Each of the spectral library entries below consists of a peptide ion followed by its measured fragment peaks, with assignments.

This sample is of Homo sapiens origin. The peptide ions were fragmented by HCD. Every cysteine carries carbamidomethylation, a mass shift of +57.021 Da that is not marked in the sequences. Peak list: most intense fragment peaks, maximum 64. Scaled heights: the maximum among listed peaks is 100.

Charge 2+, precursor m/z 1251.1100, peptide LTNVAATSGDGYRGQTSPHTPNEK
```
2172.285		3
2074.955		3
2016.931		9
2014.961		21 b20
2003.918		7
2002.941		3 y19
1997.963		4 b20-NH3
1987.962		6
1986.926		3
1970.950		8
1931.893		7 y18
1915.890		8
1914.913		15 b19 isotope
1913.907		10 b19
1679.795		17 b17
1650.754		3
1649.731		13
1647.764		24
1571.750		24 y14
1288.717		5
1287.684		8
1253.067		5
1243.558		17
1242.109		75 precursor-H2O²⁺
1234.584		3
1233.601		11
1230.082		13
1229.595		17
1229.113		13
1221.574		3
1195.576		6 y11
1187.058		12
1178.052		19 b23²⁺
1169.547		3 b23-NH3²⁺
1144.540		8 y22²⁺ isotope
1144.037		4 y22²⁺
1114.034		8
1038.005		3
1007.985		17 b20²⁺
1001.960		7 y19²⁺
993.981		3
985.989		6
966.938		3
957.458		6 b19²⁺
930.448		11 b10
909.457		3 y8
876.487		8
852.444		7
822.409		21 y7
812.458		15
806.455		6
786.386		9 y14²⁺
724.438		7
710.367		6
626.333		3
607.384		3
588.298		24 y5
499.288		3 b5
487.253		100 y4
428.253		3 b4
390.199		3 y3
341.147		5 int. PNE
329.183		11 b3
311.173		3 b3-H2O
```
Assignment confidence: 99%

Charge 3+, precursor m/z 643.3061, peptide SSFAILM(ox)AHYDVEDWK
```
1422.648		6 y11
1421.643		4
1358.641		5 y11-CH4SO
1309.556		6 y10
1276.565		4
1274.578		10
1245.560		4 y10-CH4SO
1210.592		5
1203.534		7
1162.522		15 y9
1091.475		18 y8
1090.459		11
1026.464		5
977.369		5
954.422		17 y7
877.419		13 y14²⁺
845.426		7 y14-CH4SO²⁺
803.885		34 y13²⁺
791.360		8 y6
778.900		7
772.389		14 y13-CH4SO²⁺ isotope
771.886		12 y13-CH4SO²⁺
768.867		26 y12²⁺ isotope
768.360		23 y12²⁺
759.300		4
736.369		12 y12-CH4SO²⁺
734.878		5
711.825		31 y11²⁺
679.827		16 y11-CH4SO²⁺
679.357		7
676.332		9 y5
655.282		15 y10²⁺
623.286		6 y10-CH4SO²⁺
581.762		5 y9²⁺
577.263		5 y4
546.246		5 y8²⁺
448.220		7 y3
393.177		14 b4
375.166		5 b4-H2O
353.183		7
333.194		71 y2
332.199		6 int. FAI
322.141		14 b3
316.165		6 y2-NH3
315.040		5
304.130		33 b3-H2O
298.157		4
288.172		6
240.099		7
235.108		5 int. SF
219.114		18 int. FA
207.114		13 int. SF-CO
191.119		14 int. FA-CO
185.129		5 int. AI
180.103		5
175.072		17 b2
159.092		16 immonium W
157.134		7 int. AI-CO
147.113		14 y1
147.077		22 a2
130.087		7 y1-NH3
129.103		10 y1-H2O
129.066		12
120.081		100 immonium F
```
Assignment confidence: 99%